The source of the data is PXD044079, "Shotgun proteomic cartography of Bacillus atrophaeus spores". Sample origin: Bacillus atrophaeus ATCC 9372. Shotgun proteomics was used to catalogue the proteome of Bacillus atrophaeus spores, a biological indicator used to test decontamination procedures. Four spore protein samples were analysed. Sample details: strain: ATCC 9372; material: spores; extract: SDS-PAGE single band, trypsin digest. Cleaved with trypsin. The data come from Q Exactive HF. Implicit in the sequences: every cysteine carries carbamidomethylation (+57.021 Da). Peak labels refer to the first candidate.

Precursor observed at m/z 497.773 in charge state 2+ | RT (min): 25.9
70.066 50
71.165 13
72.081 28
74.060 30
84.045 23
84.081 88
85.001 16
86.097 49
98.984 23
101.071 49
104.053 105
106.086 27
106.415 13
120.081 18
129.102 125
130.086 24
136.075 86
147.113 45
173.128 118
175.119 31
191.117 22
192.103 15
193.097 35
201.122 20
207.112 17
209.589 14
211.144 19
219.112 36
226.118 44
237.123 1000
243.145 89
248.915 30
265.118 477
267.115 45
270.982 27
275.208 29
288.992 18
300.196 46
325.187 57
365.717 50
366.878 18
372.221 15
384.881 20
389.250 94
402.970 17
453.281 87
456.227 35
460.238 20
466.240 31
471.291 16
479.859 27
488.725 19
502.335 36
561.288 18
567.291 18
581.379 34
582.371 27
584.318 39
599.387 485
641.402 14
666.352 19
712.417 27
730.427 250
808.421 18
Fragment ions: 147.113 [y1]; 275.208 [y2]; 389.250 [y3]; 502.335 [y4]; 599.387 [y5]; 300.196 [y5^2]; 730.427 [y6]; 365.717 [y6^2]; 265.118 [b2]; 129.102 [y1-H2O]; 130.086 [y1-NH3]; 372.221 [y3-NH3]; 74.060 [a1]; 237.123 [a2]; 211.144 [internal PI]; 243.145 [internal NK]; 325.187 [internal PIN]; 453.281 [internal PINK]; 456.227 [internal MPIN]; 70.066 [imm P]; 84.081 [imm K-NH3]; 86.097 [imm L/I]; 104.053 [imm M]; 136.075 [imm Y]
Likeliest peptide: TYMPINKK (confidence 99%)
Mods: none | Molecular formula: C45H75N11O12S | Monoisotopic mass: 993.5317 Da | Intensity explained: 76% | Observed mass: 993.531 Da